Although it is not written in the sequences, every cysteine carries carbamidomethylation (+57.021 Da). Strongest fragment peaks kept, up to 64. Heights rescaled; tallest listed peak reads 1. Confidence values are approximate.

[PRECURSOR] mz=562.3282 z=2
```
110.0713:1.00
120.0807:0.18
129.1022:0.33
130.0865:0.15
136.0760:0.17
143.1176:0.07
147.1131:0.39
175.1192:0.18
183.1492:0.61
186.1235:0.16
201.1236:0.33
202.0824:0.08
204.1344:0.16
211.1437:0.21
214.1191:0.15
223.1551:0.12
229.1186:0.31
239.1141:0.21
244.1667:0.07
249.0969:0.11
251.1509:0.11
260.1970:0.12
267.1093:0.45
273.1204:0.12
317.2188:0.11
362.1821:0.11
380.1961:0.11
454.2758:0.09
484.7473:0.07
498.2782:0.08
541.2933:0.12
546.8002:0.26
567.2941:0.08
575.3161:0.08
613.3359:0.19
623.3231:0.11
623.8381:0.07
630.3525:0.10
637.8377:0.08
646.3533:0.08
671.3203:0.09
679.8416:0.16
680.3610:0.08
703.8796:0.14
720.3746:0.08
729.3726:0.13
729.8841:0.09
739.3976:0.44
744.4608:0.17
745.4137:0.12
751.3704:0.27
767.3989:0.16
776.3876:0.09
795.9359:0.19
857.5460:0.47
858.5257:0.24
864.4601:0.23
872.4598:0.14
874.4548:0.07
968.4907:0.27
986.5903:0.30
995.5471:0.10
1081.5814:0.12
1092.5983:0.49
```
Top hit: HELSVGQLLK
Estimated confidence: firm
Runners-up: none
Mods: none | Calculated monoisotopic mass: 1122.6397 Da | Explained intensity: 37% | Bond coverage: 7 of 9 | Neutral mass: 1122.642 Da | Order not shown by the fragments: S4-G6
Interpreted peaks:
  147.1131 y1
  260.1970 y2
  744.4608 y7
  857.5460 y8
  986.5903 y9
  267.1093 b2
  380.1961 b3
  623.3231 b6
  751.3704 b7
  864.4601 b8
  129.1022 y1-18
  130.0865 y1-17
  249.0969 b2-18
  362.1821 b3-18
  239.1141 a2
  110.0713 immonium H

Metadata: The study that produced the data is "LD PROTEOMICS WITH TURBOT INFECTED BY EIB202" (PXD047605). The sample is from Scophthalmus maximus. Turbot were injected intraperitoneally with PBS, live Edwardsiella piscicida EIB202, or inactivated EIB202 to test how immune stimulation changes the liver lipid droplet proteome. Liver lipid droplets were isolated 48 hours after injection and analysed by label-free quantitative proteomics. Recorded for this sample: material: liver lipid droplets; time: 48 hours post-injection; treatment: PBS injection (control). The enzyme used for digestion was trypsin. These are HCD spectra acquired on Q Exactive HF.